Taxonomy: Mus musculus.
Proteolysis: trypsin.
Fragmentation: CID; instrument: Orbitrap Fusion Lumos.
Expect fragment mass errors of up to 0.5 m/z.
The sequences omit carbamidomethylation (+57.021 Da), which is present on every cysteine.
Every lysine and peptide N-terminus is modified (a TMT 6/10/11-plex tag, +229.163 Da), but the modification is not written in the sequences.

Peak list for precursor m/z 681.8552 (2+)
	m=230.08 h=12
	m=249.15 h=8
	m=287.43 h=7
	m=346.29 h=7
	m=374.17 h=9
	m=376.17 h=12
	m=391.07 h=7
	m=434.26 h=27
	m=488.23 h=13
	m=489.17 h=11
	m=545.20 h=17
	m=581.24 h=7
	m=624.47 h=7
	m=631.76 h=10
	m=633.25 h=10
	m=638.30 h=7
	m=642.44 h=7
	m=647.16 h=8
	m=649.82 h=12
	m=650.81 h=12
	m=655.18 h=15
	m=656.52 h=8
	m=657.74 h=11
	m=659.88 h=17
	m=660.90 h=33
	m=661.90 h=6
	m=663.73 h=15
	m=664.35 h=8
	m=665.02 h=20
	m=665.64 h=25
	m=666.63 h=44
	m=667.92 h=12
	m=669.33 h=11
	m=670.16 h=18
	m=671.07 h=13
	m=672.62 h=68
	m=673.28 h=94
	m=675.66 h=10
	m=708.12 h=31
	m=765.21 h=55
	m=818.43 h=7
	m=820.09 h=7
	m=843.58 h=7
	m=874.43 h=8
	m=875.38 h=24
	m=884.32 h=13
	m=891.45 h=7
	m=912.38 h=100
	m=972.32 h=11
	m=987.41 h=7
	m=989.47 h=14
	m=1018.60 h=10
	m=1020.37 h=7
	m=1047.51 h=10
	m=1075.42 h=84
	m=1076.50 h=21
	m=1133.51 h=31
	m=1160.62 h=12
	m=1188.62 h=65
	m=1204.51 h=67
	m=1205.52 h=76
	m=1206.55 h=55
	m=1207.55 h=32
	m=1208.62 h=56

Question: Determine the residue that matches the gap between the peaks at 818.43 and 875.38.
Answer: A residue mass of 57.02, that of glycine (G), matches the observed gap of 56.95.

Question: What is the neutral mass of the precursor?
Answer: Applying (m/z − 1.00728) × 2 yields 1361.696 Da.

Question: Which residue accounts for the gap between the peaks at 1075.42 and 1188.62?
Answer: Taking the difference yields 113.20, in agreement with leucine or isoleucine (L/I), residue mass 113.08.

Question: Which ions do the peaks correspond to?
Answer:
- y5, 655.18
- y6 +Y, 818.43
- y7 +G, 875.38
- y8 +N, 989.47
- b2 +GS, 374.17
- b3 +N, 488.23
- b4 +G, 545.20
- b5 +Y, 708.12
- b6 +G, 765.21
- b7 +F, 912.38
- b8 +Y, 1075.42
- b9 +L, 1188.62
- y3-17, 434.26
- y4-17, 581.24
- y5-17, 638.30
- y8-17, 972.32
- a2, 346.29
- a7, 884.32
- precursor-18(2+), 672.62

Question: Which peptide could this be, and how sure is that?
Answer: GSNGYGFYLR - very strong, 99%

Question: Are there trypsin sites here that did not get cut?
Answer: Missed sites: 0.

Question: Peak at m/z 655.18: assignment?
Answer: For m/z 655.18, the assignment is y5: the last 5 residues (GFYLR), charge 1+.